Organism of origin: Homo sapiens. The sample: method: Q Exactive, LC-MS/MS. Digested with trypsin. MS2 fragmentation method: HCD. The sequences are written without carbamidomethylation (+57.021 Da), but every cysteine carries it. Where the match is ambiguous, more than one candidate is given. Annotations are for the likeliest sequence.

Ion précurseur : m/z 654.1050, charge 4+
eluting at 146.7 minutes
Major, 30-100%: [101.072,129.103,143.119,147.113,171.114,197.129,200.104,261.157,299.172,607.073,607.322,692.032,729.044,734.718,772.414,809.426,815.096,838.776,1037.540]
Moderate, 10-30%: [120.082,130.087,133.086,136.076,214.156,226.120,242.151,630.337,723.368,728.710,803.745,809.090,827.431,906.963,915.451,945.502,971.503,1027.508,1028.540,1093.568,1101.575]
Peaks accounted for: 101.072 is immonium Q | 120.082 is immonium F | 129.103 is y1-H2O | 130.087 is y1-NH3 | 143.119 is a2 | 147.113 is y1 | 171.114 is b2 | 200.104 is int(AQ) | 214.156 is int(QI-CO) | 242.151 is int(QI) | 261.157 is y2 | 299.172 is b3 | 630.337 is y16^3+ | 692.032 is y18^3+ | 734.718 is y19^3+ | 772.414 is y20^3+ | 815.096 is y21^3+ | 827.431 is y7-H2O | 838.776 is y22^3+ | 1028.540 is y18-H2O^2+ | 1037.540 is y18^2+ | 1101.575 is y19^2+
Best candidate: VAQIQNAGLGEFRIRDLNDEINK (prob. 0.90)
Modified residues: none
Source protein: Pre-mRNA-splicing factor ISY1 homolog (ISY1, Q9ULR0)
Neutral mass: 2612.391 Da
Residues whose order the peaks leave open: N6-A7, G8-I21